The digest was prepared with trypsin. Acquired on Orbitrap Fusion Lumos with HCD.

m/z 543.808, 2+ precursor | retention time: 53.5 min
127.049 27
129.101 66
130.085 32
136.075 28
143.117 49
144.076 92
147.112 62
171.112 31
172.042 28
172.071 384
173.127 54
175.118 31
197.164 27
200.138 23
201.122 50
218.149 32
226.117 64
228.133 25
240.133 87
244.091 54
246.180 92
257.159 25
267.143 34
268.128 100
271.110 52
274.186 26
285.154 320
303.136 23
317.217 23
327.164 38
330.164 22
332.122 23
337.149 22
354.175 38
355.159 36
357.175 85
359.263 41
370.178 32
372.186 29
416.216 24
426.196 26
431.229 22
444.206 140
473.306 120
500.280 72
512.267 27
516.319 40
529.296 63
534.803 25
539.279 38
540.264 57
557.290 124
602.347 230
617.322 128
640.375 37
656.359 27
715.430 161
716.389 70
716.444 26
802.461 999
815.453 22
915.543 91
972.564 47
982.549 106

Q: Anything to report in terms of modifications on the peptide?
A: No, nothing to report.

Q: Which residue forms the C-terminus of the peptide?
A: K, that is, lysine.

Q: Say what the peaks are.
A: y1 +K = 147.112; y2 +V = 246.180; y3 +I = 359.263; y4 +N = 473.306; y5 +E = 602.347; y6 +I = 715.430; y7 +S = 802.461; y8 +I = 915.543; y9 +G = 972.564; b2 +NG = 172.071; b3 +I = 285.154; b4 +S = 372.186; y1-H2O = 129.101; y1-NH3 = 130.085; b3-H2O = 267.143; b3-NH3 = 268.128; b4-H2O = 354.175; b4-NH3 = 355.159; a2 = 144.076; a3 = 257.159; precursor-H2O²⁺ = 534.803; internal GI-CO = 143.117; internal GI = 171.112; internal IS-CO = 173.127; internal NI-CO = 200.138; internal IS = 201.122; internal NI = 228.133; internal EN = 244.091; internal SIE = 330.164; internal IEN = 357.175; internal SIEN = 444.206

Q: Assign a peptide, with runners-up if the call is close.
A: NGISIENIVK
Est. probability: 0.99

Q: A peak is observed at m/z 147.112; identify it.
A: Identity of m/z 147.112: y1 - the last residue (K), charge 1+.

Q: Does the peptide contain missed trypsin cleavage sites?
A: Missed sites: 0.

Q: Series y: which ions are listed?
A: y1, y2, y3, y4, y5, y6, y7, y8 and y9.

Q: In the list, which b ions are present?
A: b2, b3 and b4.